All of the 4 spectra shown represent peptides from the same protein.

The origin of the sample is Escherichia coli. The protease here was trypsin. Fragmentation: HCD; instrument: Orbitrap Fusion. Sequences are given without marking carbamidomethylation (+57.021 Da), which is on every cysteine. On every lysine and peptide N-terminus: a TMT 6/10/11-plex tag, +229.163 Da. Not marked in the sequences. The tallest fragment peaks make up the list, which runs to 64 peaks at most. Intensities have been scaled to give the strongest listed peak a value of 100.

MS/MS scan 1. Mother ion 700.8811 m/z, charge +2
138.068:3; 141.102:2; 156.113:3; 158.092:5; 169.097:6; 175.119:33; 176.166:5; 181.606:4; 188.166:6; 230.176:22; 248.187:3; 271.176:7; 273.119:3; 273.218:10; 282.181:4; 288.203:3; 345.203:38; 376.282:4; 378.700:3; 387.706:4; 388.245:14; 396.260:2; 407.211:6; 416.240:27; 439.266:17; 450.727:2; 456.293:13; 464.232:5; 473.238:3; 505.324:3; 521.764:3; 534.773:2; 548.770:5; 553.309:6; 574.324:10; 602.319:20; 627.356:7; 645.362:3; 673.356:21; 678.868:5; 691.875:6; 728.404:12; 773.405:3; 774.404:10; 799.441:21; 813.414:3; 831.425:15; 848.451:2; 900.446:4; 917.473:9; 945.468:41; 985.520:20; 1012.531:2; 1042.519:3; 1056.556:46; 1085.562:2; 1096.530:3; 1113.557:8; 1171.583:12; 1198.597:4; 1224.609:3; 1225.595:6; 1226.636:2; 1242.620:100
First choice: DAWATGNPALR
Probability correct: 99%
Other possibilities: none in contention
Peaks accounted for:
  141.102 int(PA-CO)
  158.092 y1-NH3
  169.097 int(PA)
  175.119 y1
  271.176 y2-NH3
  273.119 int(TGN)
  282.181 int(PAL)
  288.203 y2
  345.203 b1
  388.245 a2
  416.240 b2
  439.266 y4-NH3
  456.293 y4
  553.309 y5-NH3
  574.324 a3
  602.319 b3
  627.356 y6
  673.356 b4
  691.875 precursor-H2O++
  728.404 y7
  774.404 b5
  799.441 y8
  813.414 b6-H2O
  831.425 b6
  917.473 a7
  945.468 b7
  985.520 y9
  1042.519 b8
  1056.556 y10
  1085.562 a9
  1096.530 b9-NH3
  1113.557 b9
  1226.636 b10

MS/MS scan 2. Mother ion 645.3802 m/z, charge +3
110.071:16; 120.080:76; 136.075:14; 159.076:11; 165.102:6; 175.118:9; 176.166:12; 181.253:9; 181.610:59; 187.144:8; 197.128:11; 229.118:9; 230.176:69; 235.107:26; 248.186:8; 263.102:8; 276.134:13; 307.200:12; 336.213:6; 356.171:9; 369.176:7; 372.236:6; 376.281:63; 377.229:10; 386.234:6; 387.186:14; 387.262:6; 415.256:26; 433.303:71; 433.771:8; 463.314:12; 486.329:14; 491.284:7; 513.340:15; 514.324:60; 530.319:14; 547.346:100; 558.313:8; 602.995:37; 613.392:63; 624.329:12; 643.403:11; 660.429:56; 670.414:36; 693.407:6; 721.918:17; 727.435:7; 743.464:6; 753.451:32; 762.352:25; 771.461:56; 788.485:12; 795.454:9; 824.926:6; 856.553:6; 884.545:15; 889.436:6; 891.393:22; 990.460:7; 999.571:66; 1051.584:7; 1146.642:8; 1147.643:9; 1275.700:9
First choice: GQVVGTIDFQLNGK
Probability correct: 99%
Other possibilities: none in contention
Peaks accounted for:
  120.080 Imm-F
  159.076 int(GT)
  376.281 y1
  386.234 y5-NH3++
  387.262 a2
  415.256 b2
  433.303 y2
  486.329 a3
  514.324 b3
  530.319 y3-NH3
  547.346 y3
  613.392 b4
  643.403 y4-NH3
  660.429 y4
  670.414 b5
  743.464 a6
  753.451 b6-H2O
  771.461 b6
  788.485 y5
  856.553 a7
  884.545 b7
  999.571 b8
  1146.642 b9
  1147.643 b9 13C

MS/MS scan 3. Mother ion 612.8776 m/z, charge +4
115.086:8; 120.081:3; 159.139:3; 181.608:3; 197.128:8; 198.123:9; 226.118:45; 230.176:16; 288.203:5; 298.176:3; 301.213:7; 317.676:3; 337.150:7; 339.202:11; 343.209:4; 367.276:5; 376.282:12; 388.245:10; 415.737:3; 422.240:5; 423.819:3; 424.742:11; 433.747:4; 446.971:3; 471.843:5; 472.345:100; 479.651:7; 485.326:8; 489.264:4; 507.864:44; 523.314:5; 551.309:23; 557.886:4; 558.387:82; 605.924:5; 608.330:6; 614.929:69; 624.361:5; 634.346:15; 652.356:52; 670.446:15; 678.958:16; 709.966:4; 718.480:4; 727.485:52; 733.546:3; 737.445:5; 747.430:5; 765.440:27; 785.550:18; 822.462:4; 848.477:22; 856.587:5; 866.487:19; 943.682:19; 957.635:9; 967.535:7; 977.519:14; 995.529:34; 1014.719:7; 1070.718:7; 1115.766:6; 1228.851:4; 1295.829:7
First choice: ASYTLTEPQLTAPLKK
Probability correct: 99%
Other possibilities: none in contention
Peaks accounted for:
  301.213 b1
  367.276 y2++
  376.282 y1
  388.245 b2
  423.819 y3++
  472.345 y4++
  485.326 y9+++
  507.864 y5++
  523.314 a3
  551.309 b3
  558.387 y6++
  605.924 y7-H2O++
  614.929 y7++
  624.361 a4
  634.346 b4-H2O
  652.356 b4
  670.446 y8-NH3++
  678.958 y8++
  718.480 y9-H2O++
  727.485 y9++
  733.546 y2
  737.445 a5
  747.430 b5-H2O
  765.440 b5
  848.477 b6-H2O
  866.487 b6
  943.682 y4
  967.535 a7
  977.519 b7-H2O
  995.529 b7
  1014.719 y5
  1115.766 y6
  1228.851 y7

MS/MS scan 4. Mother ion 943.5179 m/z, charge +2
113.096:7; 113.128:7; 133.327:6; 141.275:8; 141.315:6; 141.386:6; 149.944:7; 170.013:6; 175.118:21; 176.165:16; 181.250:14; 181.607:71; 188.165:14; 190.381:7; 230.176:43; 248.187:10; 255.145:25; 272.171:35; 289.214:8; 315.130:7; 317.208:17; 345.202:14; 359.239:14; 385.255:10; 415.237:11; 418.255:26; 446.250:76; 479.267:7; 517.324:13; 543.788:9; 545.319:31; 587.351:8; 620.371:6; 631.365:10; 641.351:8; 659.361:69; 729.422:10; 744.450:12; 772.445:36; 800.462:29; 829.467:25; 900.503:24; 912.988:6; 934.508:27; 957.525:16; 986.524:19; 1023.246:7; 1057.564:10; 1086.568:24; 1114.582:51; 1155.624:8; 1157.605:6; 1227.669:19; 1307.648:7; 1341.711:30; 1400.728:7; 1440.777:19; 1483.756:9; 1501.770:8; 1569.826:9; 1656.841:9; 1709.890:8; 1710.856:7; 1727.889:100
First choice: SEVNLGAGEAGSVTIPR
Probability correct: 99%
Other possibilities: none in contention
Peaks accounted for:
  175.118 y1
  255.145 y2-NH3
  272.171 y2
  315.130 int(GAGE)
  317.208 b1
  385.255 y3
  418.255 a2
  446.250 b2
  517.324 a3
  545.319 b3
  631.365 a4
  641.351 b4-H2O
  659.361 b4
  729.422 y7
  744.450 a5
  772.445 b5
  800.462 y8
  829.467 b6
  900.503 b7
  934.508 precursor-H2O++
  957.525 b8
  986.524 y10
  1057.564 y11
  1086.568 b9
  1114.582 y12
  1157.605 b10
  1227.669 y13
  1341.711 y14
  1400.728 b13
  1440.777 y15
  1483.756 b14-H2O
  1501.770 b14
  1569.826 y16

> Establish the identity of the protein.
D-alanyl-D-alanine carboxypeptidase DacC (dacC, P08506).

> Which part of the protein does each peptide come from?
DAWATGNPALR (96-106), SEVNLGAGEAGSVTIPR (308-324), ASYTLTEPQLTAPLKK (332-347), GQVVGTIDFQLNGK (348-361).

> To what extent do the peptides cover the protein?
The sequence coverage is 58 of 400 residues, equal to 14%.